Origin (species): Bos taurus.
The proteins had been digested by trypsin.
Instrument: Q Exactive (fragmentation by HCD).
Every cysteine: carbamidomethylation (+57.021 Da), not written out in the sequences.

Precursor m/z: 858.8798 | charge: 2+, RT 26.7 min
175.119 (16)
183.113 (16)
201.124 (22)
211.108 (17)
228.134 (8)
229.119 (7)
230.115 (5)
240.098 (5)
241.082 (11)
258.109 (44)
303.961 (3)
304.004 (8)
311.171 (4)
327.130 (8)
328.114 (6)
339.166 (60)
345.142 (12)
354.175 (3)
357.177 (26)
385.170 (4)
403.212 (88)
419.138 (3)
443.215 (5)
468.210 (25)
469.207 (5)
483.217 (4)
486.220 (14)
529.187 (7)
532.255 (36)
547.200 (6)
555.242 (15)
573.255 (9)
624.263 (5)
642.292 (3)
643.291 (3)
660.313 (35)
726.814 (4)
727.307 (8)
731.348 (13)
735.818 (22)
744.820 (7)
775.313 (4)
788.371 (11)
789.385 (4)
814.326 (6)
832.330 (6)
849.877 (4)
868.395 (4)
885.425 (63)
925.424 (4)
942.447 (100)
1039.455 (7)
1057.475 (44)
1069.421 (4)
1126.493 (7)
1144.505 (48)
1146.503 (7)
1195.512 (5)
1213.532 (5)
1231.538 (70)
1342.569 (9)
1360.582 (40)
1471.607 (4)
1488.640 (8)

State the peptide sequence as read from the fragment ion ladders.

The precursor at m/z 858.8798, charge 2+, has a neutral mass of 1715.745 Da.

Reading the y ions from the C-terminus, with water plus a proton (19.018) as the start:
y1 175.119: +156.101 = R
y3 403.212: +228.093 = a gap (could be D + L/I, or E + V, or M + P, or N + N, in either order)
y4 532.255: +129.043 = E
y5 660.313: +128.058 = Q
y6 731.348: +71.035 = A
y7 788.371: +57.023 = G
y8 885.425: +97.054 = P
y9 942.447: +57.022 = G
y10 1057.475: +115.028 = D
y11 1144.505: +87.030 = S
y12 1231.538: +87.033 = S
y13 1360.582: +129.044 = E
y14 1488.640: +128.058 = Q
Taking the last y ion from MH+ leaves 228.11 = a gap (could be D + L/I, or E + V, or M + P, in either order)

b series, read from the N-terminus, beginning at a proton (1.007):
b2 229.119: +228.112 = a gap (could be D + L/I, or E + V, or M + P, in either order)
b3 357.177: +128.058 = Q
b4 486.220: +129.043 = E
b5 573.255: +87.035 = S
b7 775.313: +202.058 = a gap (could be A + M, or D + S, in either order)
b8 832.330: +57.017 = G

Combined: [228.112 Da]QESSDGPGAQE[228.093 Da]R. These steps give only the mass of each gap.

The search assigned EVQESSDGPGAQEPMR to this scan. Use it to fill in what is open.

Gap 228.112 -> EV (228.111)
Gap 228.093 -> PM (228.093)
Calculated mass 1715.742 Da; observed 1715.745 Da.

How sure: secure
Assigned peaks: {"y1": 175.119, "a2": 201.124, "b2-18": 211.108, "int. VQ": 228.134, "b2": 229.119, "int. QE-28": 230.115, "int. QE-18": 240.098, "int. QE": 258.109, "int. DGPG": 327.130, "b3-18": 339.166, "int. QES": 345.142, "int. PGAQ": 354.175, "b3": 357.177, "y3": 403.212, "int. ESSD": 419.138, "y8(2+)": 443.215, "b4-18": 468.210, "int. PGAQE": 483.217, "b4": 486.220, "y4": 532.255, "b5-18": 555.242, "b5": 573.255, "y5-17": 643.291, "y5": 660.313, "y6": 731.348, "y14-18(2+)": 735.818, "y14(2+)": 744.820, "b7": 775.313, "y7": 788.371, "b8-18": 814.326, "b8": 832.330, "precursor-18(2+)": 849.877, "y8-17": 868.395, "y8": 885.425, "y9-17": 925.424, "y9": 942.447, "y10-18": 1039.455, "y10": 1057.475, "y11-18": 1126.493, "y11": 1144.505, "y12-18": 1213.532, "y12": 1231.538, "y13-18": 1342.569, "y13": 1360.582, "y14-17": 1471.607, "y14": 1488.640}